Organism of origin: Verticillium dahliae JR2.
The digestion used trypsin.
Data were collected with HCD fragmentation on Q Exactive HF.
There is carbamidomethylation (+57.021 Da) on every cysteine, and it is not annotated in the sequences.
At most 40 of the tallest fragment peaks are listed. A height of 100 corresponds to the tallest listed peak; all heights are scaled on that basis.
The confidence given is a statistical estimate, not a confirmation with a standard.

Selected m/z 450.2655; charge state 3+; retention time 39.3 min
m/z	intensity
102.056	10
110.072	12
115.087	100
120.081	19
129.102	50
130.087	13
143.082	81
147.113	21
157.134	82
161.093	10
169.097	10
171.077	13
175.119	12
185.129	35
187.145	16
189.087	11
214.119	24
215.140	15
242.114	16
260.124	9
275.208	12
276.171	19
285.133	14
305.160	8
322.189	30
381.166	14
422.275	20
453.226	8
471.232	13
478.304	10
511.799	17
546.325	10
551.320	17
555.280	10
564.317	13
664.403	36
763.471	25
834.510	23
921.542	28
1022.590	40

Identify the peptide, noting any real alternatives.
#1 AAAITSAVLEFKK, probability 99%

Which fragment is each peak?
| m/z | ion |
|---|---|
| 147.113 | y1+ |
| 275.208 | y2+ |
| 422.275 | y3+ |
| 551.320 | y4+ |
| 664.403 | y5+ |
| 763.471 | y6+ |
| 834.510 | y7+ |
| 921.542 | y8+ |
| 1022.590 | y9+ |
| 511.799 | y9++ |
| 143.082 | b2+ |
| 214.119 | b3+ |
| 129.102 | y1-H2O+ |
| 130.087 | y1-NH3+ |
| 115.087 | a2+ |
| 157.134 | int AI-CO |
| 161.093 | int TS-CO |
| 171.077 | int TS-H2O |
| 185.129 | int AI |
| 187.145 | int IT-CO |
| 189.087 | int TS |
| 215.140 | int IT |
| 242.114 | int TSA-H2O |
| 260.124 | int TSA |
| 276.171 | int FK |
| 102.056 | immonium E |
| 120.081 | immonium F |